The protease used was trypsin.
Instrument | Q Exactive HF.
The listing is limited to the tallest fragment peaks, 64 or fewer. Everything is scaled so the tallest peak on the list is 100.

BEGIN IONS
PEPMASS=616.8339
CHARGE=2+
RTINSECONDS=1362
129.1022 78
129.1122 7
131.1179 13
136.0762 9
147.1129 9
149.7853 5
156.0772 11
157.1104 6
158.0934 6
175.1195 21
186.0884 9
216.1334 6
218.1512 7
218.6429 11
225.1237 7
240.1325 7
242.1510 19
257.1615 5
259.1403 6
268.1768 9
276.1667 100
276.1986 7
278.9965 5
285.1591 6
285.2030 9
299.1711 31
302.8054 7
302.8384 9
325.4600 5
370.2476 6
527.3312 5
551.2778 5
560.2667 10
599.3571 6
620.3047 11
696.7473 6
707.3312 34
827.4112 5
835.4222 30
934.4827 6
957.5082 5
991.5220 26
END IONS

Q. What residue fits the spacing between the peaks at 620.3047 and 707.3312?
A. Gap: 87.0265 | Match: serine (S) | Residue mass: 87.0320

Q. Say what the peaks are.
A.
  175.1195 y1 +R
  276.1667 y2 +T
  620.3047 y6
  707.3312 y7 +S
  835.4222 y8 +K
  934.4827 y9 +V
  991.5220 y10 +G
  242.1510 b2 +IQ
  299.1711 b3 +G
  957.5082 b10
  157.1104 y1-H2O
  158.0934 y1-NH3
  259.1403 y2-NH3
  551.2778 y11-H2O++
  225.1237 b2-NH3
  186.0884 internal QG
  216.1334 internal KS
  129.1122 imm(R)

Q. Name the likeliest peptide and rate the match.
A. IQGVKSSAADTR, high, 85%; else LQGVKSSAADTR, very low, 10%
I/L variants: identical fragment masses.

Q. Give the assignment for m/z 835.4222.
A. Peak m/z 835.4222 -> y8: the last 8 residues (KSSAADTR), charge 1+.

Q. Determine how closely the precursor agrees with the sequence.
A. The m/z calculates to 616.8333, so the error is +1.0 ppm.

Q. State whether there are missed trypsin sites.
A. missed=1; after K5.

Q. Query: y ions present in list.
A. y1, y2, y6, y7, y8, y9 and y10.